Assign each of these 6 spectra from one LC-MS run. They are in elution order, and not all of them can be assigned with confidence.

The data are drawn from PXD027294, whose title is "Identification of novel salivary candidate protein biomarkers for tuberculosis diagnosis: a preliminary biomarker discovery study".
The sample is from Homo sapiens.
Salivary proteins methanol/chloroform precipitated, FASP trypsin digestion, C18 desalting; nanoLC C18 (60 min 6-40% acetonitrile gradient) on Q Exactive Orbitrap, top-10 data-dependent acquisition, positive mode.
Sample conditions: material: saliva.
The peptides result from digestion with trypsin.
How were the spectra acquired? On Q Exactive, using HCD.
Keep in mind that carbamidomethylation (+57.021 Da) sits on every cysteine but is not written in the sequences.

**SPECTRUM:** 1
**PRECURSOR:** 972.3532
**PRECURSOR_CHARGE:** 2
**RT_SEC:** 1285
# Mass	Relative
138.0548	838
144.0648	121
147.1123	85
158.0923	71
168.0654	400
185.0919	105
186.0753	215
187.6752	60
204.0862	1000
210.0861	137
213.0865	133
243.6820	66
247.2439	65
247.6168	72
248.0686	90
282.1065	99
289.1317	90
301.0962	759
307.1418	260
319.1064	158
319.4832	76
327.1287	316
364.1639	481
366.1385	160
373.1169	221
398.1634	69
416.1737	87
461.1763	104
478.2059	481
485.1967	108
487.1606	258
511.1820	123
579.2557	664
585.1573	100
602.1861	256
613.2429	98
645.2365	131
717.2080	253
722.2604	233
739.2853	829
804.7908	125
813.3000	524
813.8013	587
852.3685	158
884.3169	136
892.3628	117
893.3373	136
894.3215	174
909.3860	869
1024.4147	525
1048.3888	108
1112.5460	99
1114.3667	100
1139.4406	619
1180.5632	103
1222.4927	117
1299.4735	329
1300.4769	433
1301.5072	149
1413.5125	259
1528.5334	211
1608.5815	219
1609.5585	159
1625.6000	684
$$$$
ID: ASCPDNCDDGLCTNGCK
Chance of being right: 0.99
Peak assignments:
- y1 +K, 147.11
- y2 +C, 307.14
- y3 +G, 364.16
- y4 +N, 478.21
- y5 +T, 579.26
- y6 +C, 739.29
- y7 +L, 852.37
- y8 +G, 909.39
- y9 +D, 1024.41
- y10 +D, 1139.44
- y11 +C, 1299.47
- y12 +N, 1413.51
- y13 +D, 1528.53
- y14 +P, 1625.60
- y14^2, 813.30
- b3 +ASC, 319.11
- y2-18, 289.13
- y4-17, 461.18
- y6-17, 722.26
- y8-17, 892.36
- y14-17^2, 804.79
- y15-18^2, 884.32
- b3-18, 301.10
- PD-28 internal, 185.09
- PD internal, 213.09
- SC internal, 248.07
- PDN internal, 327.13
- CPD internal, 373.12
- CPDN internal, 487.16
- PDNCD internal, 602.19
- PDNCDD internal, 717.21
- y14^2+i, 813.80
- y11+i, 1300.48

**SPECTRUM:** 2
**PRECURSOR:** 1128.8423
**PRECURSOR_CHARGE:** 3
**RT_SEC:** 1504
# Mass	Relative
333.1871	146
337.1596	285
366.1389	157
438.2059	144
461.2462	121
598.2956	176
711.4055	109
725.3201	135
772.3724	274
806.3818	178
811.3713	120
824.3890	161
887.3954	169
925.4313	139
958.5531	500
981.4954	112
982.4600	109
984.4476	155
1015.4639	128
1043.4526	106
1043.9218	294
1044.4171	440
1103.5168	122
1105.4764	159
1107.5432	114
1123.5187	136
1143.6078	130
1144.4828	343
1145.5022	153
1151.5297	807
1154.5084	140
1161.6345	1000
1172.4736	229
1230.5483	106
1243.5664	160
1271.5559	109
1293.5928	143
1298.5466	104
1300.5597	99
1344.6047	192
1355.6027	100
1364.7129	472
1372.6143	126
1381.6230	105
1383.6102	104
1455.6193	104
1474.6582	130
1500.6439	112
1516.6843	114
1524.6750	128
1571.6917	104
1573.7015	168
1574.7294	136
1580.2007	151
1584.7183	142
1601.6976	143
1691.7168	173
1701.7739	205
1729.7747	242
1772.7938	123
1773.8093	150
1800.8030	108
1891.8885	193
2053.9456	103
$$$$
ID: AHQTGETVTGSGTQTQAGATQT(fo)VEQDSSHQTGR
Chance of being right: 0.30
Next best: AHQTGETVTGSGTQTQAGAT(fo)QTVEQDSSHQTGR - 0.20; AHQTGETVTGS(fo)GTQTQAGATQTVEQDSSHQTGR - 0.15
Peak assignments (top candidate):
- y3 +TGR, 333.19
- y4 +Q, 461.25
- y5 +H, 598.30
- y7 +SS, 772.37
- y8 +D, 887.40
- y9 +Q, 1015.46
- y10 +E, 1144.48
- y11 +V, 1243.57
- y12 +T(fo), 1372.61
- y13 +Q, 1500.64
- y14 +T, 1601.70
- y16 +GA, 1729.77
- y17 +A, 1800.80
- y24^2, 1230.55
- y30^2, 1524.68
- b3 +AHQ, 337.16
- b4 +T, 438.21
- b7 +GET, 725.32
- b8 +V, 824.39
- b9 +T, 925.43
- b10 +G, 982.46
- b14, 1355.60
- b16 +TQ, 1584.72
- y31-17^2, 1580.20
- b8-18, 806.38

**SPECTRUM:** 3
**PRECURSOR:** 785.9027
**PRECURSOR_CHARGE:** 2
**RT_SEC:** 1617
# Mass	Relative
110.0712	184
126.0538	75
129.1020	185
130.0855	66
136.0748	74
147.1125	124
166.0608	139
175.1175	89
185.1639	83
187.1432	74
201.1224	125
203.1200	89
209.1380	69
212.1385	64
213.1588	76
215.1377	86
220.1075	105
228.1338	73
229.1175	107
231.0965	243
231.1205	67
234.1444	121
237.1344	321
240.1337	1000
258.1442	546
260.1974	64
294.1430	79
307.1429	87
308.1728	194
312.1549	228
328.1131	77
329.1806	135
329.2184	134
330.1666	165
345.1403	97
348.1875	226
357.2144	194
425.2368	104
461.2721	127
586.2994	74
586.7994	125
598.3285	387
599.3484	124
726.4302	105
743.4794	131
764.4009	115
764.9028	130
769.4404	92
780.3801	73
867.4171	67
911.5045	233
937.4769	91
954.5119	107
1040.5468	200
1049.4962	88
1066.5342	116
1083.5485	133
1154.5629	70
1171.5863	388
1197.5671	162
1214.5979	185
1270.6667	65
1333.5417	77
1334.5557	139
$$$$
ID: GSLVMEGQK(carb)HLNSK
Chance of being right: 0.85
Peak assignments:
- y1 +K, 147.11
- y2 +S, 234.14
- y3 +N, 348.19
- y4 +L, 461.27
- y5 +H, 598.33
- y6 +K(carb), 769.44
- y8 +GQ, 954.51
- y9 +E, 1083.55
- y10 +M, 1214.60
- b3 +GSL, 258.14
- b4 +V, 357.21
- y1-18, 129.10
- y1-17, 130.09
- y8-17, 937.48
- y9-17, 1066.53
- y10-17, 1197.57
- b3-18, 240.13
- a4, 329.22
- LV-28 internal, 185.16
- SL internal, 201.12
- LV internal, 213.16
- LN internal, 228.13
- immonium H, 110.07

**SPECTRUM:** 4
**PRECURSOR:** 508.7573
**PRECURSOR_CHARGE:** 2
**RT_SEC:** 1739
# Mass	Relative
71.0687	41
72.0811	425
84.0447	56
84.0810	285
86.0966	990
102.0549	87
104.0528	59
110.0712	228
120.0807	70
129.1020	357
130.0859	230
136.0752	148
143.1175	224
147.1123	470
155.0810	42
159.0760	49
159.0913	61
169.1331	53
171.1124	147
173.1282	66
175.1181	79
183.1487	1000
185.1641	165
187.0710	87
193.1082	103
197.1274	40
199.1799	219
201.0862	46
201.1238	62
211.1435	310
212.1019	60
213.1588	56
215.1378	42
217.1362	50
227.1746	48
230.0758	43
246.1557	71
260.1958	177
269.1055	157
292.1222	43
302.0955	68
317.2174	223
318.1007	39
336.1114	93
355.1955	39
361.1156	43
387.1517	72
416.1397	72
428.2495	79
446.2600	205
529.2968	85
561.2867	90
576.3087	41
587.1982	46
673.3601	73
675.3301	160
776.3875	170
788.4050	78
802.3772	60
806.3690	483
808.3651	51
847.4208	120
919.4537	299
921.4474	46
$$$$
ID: PLMNDEGLK
Chance of being right: 0.99
Peak assignments:
- y1 +K, 147.11
- y2 +L, 260.20
- y3 +G, 317.22
- y4 +E, 446.26
- y5 +D, 561.29
- y6 +N, 675.33
- y7 +M, 806.37
- y8 +L, 919.45
- b2 +PL, 211.14
- y1-18, 129.10
- y1-17, 130.09
- y4-18, 428.25
- a2, 183.15
- GL-28 internal, 143.12
- EG-28 internal, 159.08
- GL internal, 171.11
- EG internal, 187.07
- ND internal, 230.08
- DEG internal, 302.10
- MND internal, 361.12
- NDEG internal, 416.14
- immonium E-18, 84.04
- immonium K-17, 84.08
- immonium L/I, 86.10
- immonium E, 102.05
- immonium M, 104.05

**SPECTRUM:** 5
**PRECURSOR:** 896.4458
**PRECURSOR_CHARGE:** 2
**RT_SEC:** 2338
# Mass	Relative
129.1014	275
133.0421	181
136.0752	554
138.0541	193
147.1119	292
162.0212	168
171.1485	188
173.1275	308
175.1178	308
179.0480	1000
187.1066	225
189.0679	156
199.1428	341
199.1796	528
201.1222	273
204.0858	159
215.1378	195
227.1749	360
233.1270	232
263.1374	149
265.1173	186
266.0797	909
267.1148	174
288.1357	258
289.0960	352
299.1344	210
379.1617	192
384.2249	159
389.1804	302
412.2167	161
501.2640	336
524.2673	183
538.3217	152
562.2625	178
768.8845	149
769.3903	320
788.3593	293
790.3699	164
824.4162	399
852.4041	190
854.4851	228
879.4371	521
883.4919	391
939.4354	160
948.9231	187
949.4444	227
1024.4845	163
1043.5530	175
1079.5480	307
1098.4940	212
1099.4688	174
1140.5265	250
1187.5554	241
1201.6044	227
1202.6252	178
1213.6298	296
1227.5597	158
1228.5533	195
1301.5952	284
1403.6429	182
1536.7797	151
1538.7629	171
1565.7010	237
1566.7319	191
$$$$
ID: LIYTNYEAGKDDYVK
Chance of being right: 0.99
Peak assignments:
- y1 +K, 147.11
- y4 +DYV, 524.27
- y7 +GKD, 824.42
- y9 +EA, 1024.48
- y10 +Y, 1187.56
- y11 +N, 1301.60
- y13 +YT, 1565.70
- b2 +LI, 227.17
- y1-18, 129.10
- a2, 199.18
- YTN internal, 379.16
- immonium Y, 136.08

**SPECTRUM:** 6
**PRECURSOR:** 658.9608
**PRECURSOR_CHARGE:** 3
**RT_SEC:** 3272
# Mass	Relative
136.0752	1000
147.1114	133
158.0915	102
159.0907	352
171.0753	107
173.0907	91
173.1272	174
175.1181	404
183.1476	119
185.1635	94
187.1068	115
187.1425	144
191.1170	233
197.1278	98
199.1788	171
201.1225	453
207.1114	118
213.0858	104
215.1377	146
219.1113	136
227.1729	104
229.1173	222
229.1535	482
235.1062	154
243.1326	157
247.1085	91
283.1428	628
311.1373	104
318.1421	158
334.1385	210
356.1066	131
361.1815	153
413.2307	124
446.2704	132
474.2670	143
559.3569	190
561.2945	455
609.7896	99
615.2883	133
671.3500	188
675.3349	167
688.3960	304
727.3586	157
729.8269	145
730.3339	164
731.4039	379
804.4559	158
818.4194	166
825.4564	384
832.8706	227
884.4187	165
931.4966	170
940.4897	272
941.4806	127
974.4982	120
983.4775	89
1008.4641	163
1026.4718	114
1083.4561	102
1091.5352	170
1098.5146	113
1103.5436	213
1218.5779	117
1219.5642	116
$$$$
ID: YFS(fo)TTEDYDHEITGLR
Chance of being right: 0.40
Next best: YFSTT(fo)EDYDHEITGLR - 0.25; YFST(fo)TEDYDHEITGLR - 0.25
Peak assignments (top candidate):
- y1 +R, 175.12
- y4 +TGL, 446.27
- y5 +I, 559.36
- y6 +E, 688.40
- y7 +H, 825.46
- y7^2, 413.23
- y8 +D, 940.49
- y9 +Y, 1103.54
- y10 +D, 1218.58
- y10^2, 609.79
- y14^2, 832.87
- b2 +YF, 311.14
- y1-17, 158.09
- a2, 283.14
- immonium Y, 136.08